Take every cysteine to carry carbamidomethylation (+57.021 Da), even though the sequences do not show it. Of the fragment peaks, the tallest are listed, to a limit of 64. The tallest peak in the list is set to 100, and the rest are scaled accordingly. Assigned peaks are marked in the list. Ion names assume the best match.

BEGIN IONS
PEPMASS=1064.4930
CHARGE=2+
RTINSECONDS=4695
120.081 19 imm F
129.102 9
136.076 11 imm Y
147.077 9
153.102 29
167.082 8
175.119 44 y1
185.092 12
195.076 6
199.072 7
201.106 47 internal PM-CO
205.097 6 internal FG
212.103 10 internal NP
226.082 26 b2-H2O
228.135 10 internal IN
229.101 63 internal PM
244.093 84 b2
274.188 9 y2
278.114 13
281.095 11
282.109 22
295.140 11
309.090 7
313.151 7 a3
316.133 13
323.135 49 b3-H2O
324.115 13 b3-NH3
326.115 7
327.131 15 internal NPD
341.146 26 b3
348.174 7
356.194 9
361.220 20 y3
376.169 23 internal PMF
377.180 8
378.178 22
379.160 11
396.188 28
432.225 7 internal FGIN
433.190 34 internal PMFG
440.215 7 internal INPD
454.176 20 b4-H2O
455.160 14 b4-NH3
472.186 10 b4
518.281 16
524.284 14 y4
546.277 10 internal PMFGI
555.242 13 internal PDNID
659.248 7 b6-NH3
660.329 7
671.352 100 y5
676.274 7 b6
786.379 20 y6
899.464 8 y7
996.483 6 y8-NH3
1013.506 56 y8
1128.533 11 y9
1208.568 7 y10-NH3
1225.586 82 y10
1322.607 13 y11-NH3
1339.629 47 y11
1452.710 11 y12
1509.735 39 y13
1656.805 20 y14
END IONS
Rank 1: ENPMFGINPDNIDFYSVR
Probability correct: 0.99
PTMs: none
Error: -0.8 ppm
Matched intensity: 79%
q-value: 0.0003
Taxon: Treponema denticola
Measured neutral mass: 2126.971 Da
Stretches of unproven order: E1-N2

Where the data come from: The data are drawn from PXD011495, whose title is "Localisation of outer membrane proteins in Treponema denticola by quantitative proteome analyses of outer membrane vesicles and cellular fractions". The sample was prepared from Treponema denticola ATCC 35405. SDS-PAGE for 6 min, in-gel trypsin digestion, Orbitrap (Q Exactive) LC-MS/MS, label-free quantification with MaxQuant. Conditions of this sample: strain: ATCC 35405. Digested with trypsin. Data were collected with HCD fragmentation on Q Exactive.